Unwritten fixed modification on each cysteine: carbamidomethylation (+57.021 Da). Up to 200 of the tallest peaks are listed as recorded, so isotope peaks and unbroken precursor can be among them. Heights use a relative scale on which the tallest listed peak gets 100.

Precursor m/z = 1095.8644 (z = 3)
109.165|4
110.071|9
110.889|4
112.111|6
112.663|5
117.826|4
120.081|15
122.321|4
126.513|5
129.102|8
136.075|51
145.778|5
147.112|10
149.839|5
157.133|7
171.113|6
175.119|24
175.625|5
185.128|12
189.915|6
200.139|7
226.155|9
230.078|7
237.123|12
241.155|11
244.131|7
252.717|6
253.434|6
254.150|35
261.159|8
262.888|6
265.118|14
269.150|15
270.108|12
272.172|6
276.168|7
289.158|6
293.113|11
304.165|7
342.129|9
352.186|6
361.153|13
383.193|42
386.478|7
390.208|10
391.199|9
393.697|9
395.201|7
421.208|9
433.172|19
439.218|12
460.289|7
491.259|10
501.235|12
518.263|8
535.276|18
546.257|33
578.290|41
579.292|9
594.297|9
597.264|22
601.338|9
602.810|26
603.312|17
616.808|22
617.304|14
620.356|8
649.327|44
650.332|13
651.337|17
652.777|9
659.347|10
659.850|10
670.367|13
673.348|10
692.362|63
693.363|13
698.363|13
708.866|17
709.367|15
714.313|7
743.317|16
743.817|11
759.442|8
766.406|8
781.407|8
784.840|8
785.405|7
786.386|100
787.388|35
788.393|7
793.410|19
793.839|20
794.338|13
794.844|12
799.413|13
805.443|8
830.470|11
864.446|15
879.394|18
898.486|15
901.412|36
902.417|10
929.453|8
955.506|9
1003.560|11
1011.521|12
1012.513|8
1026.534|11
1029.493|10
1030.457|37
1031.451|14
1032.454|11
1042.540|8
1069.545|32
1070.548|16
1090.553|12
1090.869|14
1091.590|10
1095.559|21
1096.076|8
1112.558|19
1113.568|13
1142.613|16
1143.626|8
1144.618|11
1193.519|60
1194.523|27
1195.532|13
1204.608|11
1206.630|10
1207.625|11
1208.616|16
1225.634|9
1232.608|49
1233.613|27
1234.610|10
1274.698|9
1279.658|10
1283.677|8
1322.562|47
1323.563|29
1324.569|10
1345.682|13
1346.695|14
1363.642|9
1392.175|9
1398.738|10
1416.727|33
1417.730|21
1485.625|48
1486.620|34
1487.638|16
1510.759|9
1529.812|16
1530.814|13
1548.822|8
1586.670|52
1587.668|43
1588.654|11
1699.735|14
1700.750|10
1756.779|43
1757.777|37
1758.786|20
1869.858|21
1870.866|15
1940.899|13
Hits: {"FGVSLGHTVGNYLALGLTYEYEDHASTNTR": "almost certain"}
Modifications: none; Matched intensity: 61%; Cleavages seen: 24 of 29; Neutral mass: 3284.571 Da; Residues whose order the peaks leave open: F1-V3, L5-H7, G16-L17
Identified fragments: 110.071 H immonium, 120.081 F immonium, 136.075 Y immonium, 157.133 int. LA-CO, 171.113 int. LG, 175.119 y1+, 185.128 int. LA, 237.123 int. TY-CO, 244.131 int. GVS, 265.118 int. TY, 276.168 y2+, 293.113 int. YE, 304.165 b3+, 390.208 y3+, 391.199 b4+, 393.697 y7++, 395.201 int. SLGH, 491.259 y4+, 535.276 b11++, 578.290 y5+, 579.292 y5+ M+1, 597.264 y10++, 616.808 b12++, 649.327 y6+, 650.332 y6+ M+1, 652.777 y11-H2O++, 670.367 a7+, 673.348 b13++, 698.363 b7+, 708.866 b14++, 709.367 b14++ M+1, 743.317 y12++, 743.817 y12++ M+1, 781.407 b8-H2O+, 784.840 y13-H2O++, 785.405 b16-NH3++, 786.386 y7+, 787.388 y7+ M+1, 788.393 y7+ M+2, 793.839 y13++, 794.338 y13++ M+1, 794.844 y13++ M+2, 799.413 b8+, 898.486 b9+, 901.412 y8+, 902.417 y8+ M+1, 955.506 b10+, 1030.457 y9+, 1031.451 y9+ M+1, 1032.454 y9+ M+2, 1069.545 b11+, 1070.548 b11+ M+1, 1193.519 y10+, 1194.523 y10+ M+1, 1195.532 y10+ M+2, 1204.608 a12+, 1232.608 b12+, 1233.613 b12+ M+1, 1234.610 b12+ M+2, 1322.562 y11+, 1323.563 y11+ M+1, 1324.569 y11+ M+2, 1345.682 b13+, 1346.695 b13+ M+1, 1416.727 b14+, 1417.730 b14+ M+1, 1485.625 y12+, 1486.620 y12+ M+1, 1529.812 b15+, 1530.814 b15+ M+1, 1586.670 y13+, 1587.668 y13+ M+1, 1756.779 y15+, 1757.777 y15+ M+1, 1758.786 y15+ M+2, 1869.858 y16+, 1870.866 y16+ M+1, 1940.899 y17+

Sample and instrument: Origin (species): Prevotella intermedia ATCC 25611 = DSM 20706. Sample details: strain: ATCC 25611; medium: brain-heart infusion and tryptic soy broth with hemin, vitamin K and cysteine; time: 24 h growth. Digestion enzyme: trypsin. Measurements were performed with Orbitrap Fusion Lumos as the instrument.